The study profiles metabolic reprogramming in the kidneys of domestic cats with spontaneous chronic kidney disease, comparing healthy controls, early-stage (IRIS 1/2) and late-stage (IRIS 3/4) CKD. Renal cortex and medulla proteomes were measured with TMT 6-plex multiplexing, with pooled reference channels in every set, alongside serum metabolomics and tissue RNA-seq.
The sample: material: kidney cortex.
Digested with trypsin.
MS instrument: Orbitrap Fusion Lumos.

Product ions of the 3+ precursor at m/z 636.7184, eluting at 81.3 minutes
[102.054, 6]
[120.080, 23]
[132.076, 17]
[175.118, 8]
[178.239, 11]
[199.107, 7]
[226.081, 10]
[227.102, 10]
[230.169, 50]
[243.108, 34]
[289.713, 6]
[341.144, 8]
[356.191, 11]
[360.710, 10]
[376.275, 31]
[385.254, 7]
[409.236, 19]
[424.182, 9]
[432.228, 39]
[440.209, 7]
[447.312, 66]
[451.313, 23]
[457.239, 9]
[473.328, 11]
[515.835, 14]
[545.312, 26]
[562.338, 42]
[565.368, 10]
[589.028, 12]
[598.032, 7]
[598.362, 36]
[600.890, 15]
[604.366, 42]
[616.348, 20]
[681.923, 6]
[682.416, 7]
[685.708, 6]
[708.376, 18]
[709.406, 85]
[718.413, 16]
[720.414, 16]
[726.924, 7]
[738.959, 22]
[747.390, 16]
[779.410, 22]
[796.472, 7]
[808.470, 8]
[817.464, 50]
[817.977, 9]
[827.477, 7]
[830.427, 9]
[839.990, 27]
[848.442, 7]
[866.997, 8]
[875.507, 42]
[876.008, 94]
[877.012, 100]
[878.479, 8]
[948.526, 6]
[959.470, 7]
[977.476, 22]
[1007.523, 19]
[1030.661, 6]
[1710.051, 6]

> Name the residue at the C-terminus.
P, that is, proline.

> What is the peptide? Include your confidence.
[TMT6plex]-SDLYAVEAK[TMT6plex]K[TMT6plex]P, firm, 99%

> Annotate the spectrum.
y_2 473.328 | y_4++ 451.313 | y_5 1030.661 | y_5++ 515.835 | y_6++ 565.368 | y_7++ 600.890 | y_8++ 682.416 | y_9++ 738.959 | y_10++ 796.472 | b_2 432.228 | b_3 545.312 | b_4 708.376 | b_5 779.410 | b_6 878.479 | b_7 1007.523 | b_9++ 718.413 | b_9-H2O++ 709.406 | imm E 102.054 | cleaved tag 230.169

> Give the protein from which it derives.
Omega-amidase NIT2 (NIT2, A0ABI7X8I0), residues 264 to 274.